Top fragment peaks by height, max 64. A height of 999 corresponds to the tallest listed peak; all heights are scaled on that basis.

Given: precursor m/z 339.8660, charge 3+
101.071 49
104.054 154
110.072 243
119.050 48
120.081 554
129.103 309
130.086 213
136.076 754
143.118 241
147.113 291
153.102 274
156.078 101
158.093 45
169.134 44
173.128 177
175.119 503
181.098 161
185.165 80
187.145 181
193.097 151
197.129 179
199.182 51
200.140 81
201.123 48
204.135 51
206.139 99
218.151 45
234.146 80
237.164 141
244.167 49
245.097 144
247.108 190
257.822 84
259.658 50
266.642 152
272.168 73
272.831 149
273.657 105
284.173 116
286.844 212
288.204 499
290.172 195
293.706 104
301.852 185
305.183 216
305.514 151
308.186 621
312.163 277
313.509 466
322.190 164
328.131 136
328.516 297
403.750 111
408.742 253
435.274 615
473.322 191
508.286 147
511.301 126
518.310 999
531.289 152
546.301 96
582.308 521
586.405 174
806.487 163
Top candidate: NPGYIK(cam)LR (prob. 65%); alternatively NPGYLK(cam)LR (prob. 25%)
Precursor neutral mass: 1016.576 Da
Ions assigned, taking the likeliest candidate:
mz,ion
175.119,y1 +R
288.204,y2 +L
473.322,y3 +K(cam)
237.164,y3^2
586.405,y4 +I
293.706,y4^2
806.487,y6 +GY
403.750,y6^2
301.852,y7^3 +P
158.093,y1-NH3
136.076,imm Y

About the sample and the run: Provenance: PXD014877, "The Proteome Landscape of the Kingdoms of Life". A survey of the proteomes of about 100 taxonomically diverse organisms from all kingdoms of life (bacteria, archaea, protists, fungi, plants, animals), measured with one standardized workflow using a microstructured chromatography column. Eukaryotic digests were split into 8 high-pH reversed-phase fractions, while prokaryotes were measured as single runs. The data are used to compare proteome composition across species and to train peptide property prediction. Recorded for this sample: organism: Gallus gallus; fraction: high-pH fraction 7. Proteolysis: trypsin. Fragmentation was carried out by HCD, with Q Exactive as the instrument.